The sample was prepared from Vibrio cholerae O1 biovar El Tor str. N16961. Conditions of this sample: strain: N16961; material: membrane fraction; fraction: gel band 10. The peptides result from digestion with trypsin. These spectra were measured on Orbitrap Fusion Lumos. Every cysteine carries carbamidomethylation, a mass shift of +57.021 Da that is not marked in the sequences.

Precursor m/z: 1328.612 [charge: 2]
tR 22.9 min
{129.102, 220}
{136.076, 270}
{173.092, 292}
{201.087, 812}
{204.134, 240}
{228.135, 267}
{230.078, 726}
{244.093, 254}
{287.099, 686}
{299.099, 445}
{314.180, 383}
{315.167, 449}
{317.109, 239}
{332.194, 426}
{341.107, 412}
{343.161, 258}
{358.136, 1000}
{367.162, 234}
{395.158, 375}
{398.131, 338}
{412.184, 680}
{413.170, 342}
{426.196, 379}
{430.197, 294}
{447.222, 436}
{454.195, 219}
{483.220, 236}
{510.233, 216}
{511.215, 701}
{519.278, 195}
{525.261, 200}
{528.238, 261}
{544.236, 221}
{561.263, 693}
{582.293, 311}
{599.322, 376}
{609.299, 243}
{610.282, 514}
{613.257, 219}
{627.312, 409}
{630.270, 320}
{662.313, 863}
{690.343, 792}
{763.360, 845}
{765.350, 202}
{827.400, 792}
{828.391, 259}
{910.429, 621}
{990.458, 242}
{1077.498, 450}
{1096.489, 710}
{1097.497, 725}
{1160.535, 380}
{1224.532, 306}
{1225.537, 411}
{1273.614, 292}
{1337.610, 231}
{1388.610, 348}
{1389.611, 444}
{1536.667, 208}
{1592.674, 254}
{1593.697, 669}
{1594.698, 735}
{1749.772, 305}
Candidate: NDGALGVITDFTDIM(ox)SYHGNTAAEK
Chance of being right: 0.99
Competing matches: nothing close
Modifications: oxidation on M15
Chemical formula: C113H174N30O42S
Bond coverage: 12 of 24
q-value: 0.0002
Neutral mass: 2655.209 Da
Order taken from the database: N1-D2, L5-G6, I8-D13, G19-N20, T21-K25
Peak identities:
ion	m/z
y5	519.278
y7	690.343
y8	827.400
y9	990.458
y10	1077.498
y11	1224.532
y12	1337.610
b2	230.078
b3	287.099
b4	358.136
b6	528.238
b7	627.312
y1-18	129.102
y11-64	1160.535
y12-64	1273.614
y14-17	1536.667
b4-17	341.107
b5-17	454.195
b6-18	510.233
b6-17	511.215
b7-18	609.299
b7-17	610.282
internal DGA	244.093
imm. Y	136.076
Probable second peptide in the scan: AEINDSLYGVGFYEGEFTTNDQGK, 2+, precursor 1327.60. Ions: b2 201.087, y2 204.134, y3 332.194, y4 447.222, y5 561.263, b6 630.270, y6 662.313, y7 763.360, y8 910.429, y10 1096.489, y11 1225.537